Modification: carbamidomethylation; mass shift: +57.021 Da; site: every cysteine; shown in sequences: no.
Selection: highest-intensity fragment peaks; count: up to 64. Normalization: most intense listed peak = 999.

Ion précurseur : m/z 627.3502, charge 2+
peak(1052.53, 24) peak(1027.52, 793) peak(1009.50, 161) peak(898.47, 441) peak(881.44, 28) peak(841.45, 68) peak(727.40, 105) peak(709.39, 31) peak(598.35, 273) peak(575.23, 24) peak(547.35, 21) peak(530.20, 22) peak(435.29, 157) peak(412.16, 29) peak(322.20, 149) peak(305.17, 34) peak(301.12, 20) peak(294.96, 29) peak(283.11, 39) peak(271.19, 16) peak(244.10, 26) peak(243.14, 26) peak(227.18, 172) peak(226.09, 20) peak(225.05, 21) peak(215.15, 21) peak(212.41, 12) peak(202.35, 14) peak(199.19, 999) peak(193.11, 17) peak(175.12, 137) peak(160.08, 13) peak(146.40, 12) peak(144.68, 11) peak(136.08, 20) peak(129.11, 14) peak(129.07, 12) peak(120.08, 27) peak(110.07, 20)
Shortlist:
1. LLEGKDYIFR	0.60
2. something else	0.40
Neutral mass: 1252.686 Da
Assignments: y6 at 841.45 | y7 +G at 898.47 | y8 +E at 1027.52 | y7-NH3 at 881.44 | y8-H2O at 1009.50

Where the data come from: The material is from Homo sapiens. The proteins were cleaved with trypsin. The spectra were recorded with HCD fragmentation.